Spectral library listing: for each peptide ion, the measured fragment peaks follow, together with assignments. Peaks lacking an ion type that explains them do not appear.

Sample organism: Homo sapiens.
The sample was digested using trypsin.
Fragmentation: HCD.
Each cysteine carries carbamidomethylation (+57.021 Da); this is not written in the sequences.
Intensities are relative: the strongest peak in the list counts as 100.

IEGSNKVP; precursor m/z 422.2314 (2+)
ion 116.0705: 100 y1
ion 197.1292: 3 y2-H2O
ion 215.1389: 60 y2
ion 241.0940: 2 int(GSN-H2O)
ion 243.1365: 24 b2
ion 259.1051: 3 int(GSN)
ion 300.1558: 2 b3
ion 306.6542: 4 b6-NH3^2
ion 312.1679: 2 int(SNK-H2O)
ion 330.1789: 3 int(SNK)
ion 342.2159: 3 int(NKV)
ion 387.1989: 16 int(GSNK)
ion 388.1472: 3 int(EGSN)
ion 429.2477: 2 int(SNKV)
ion 483.2219: 3 b5-H2O
ion 501.2331: 3 b5
ion 601.3405: 3 y6
ion 612.3054: 3 b6-NH3
ion 629.3282: 5 b6
ion 700.4020: 3 a7
ion 710.3892: 7 b7-H2O
ion 711.3797: 3 b7-NH3
ion 728.3948: 8 b7
ion 730.3717: 4 y7
Confidence in the match: 0.98